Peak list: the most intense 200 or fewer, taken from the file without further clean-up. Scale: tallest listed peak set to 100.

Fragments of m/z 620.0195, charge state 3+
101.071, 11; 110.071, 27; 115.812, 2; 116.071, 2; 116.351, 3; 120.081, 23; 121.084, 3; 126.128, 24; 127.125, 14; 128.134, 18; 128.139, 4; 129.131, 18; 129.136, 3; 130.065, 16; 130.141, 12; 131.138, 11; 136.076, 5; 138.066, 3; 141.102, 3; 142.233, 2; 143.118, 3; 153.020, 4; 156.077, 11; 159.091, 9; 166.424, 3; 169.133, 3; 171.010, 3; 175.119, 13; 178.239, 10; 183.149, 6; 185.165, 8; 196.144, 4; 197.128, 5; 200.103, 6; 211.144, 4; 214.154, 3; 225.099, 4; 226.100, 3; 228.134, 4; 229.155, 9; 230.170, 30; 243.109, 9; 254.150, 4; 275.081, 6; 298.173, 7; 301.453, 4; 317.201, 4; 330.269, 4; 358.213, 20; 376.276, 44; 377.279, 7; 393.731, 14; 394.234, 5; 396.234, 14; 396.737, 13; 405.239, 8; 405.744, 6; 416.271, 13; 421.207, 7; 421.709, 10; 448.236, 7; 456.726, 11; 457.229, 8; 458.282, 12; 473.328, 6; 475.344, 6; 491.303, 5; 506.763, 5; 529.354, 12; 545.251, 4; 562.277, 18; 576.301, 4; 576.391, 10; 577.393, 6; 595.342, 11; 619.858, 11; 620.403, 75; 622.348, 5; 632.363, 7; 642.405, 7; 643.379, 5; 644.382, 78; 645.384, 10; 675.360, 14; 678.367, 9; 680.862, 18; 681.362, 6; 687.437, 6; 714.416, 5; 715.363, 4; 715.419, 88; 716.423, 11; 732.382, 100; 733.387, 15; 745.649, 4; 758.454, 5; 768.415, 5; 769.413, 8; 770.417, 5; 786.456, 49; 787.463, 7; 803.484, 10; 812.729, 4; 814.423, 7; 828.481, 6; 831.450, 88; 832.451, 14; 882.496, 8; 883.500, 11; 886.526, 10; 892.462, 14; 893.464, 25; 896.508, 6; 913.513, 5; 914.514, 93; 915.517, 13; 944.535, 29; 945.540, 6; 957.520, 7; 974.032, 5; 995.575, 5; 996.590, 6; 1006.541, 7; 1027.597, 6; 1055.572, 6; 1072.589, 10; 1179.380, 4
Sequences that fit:
#1 (tmt)-SVLDAAQIVGLNC(cam)LR (99%)
Formula: C77[13C]4H141N22[15N]O24S
Monoisotopic mass: 1857.0345 Da
Precursor error: +1.2 ppm
Matched intensity: 54%
Cleavages seen: 13 of 14
Order not fixed by the main ion series: C13-L14
Fragment annotation: 101.07 [imm. Q], 126.13 [tag reporter], 127.13 [tag reporter], 128.13 [tag reporter], 128.14 [tag reporter], 129.13 [tag reporter], 129.14 [tag reporter], 130.14 [tag reporter], 131.14 [tag reporter], 175.12 [y(1)], 200.10 [int. AQ], 228.13 [int. LN], 230.17 [cleaved tag], 275.08 [int. NC(cam)], 317.20 [b(1)], 416.27 [b(2)], 448.24 [y(3)], 529.35 [b(3)], 545.25 [y(4)-NH3], 562.28 [y(4)], 644.38 [b(4)], 645.38 [b(4) 13C], 675.36 [y(5)], 715.42 [b(5)], 716.42 [b(5) 13C], 732.38 [y(6)], 733.39 [y(6) 13C], 786.46 [b(6)], 787.46 [b(6) 13C], 814.42 [y(7)-NH3], 831.45 [y(7)], 832.45 [y(7) 13C], 896.51 [b(7)-H2O], 914.51 [b(7)], 915.52 [b(7) 13C], 944.54 [y(8)], 945.54 [y(8) 13C], 1027.60 [b(8)], 1055.57 [y(9)-NH3], 1072.59 [y(9)]

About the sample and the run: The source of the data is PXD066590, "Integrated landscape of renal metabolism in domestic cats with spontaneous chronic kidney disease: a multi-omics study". Species of origin: Felis catus. Experimental condition: material: kidney medulla. The peptides come from proteins digested with trypsin. Tandem mass spectra were obtained on Orbitrap Fusion Lumos.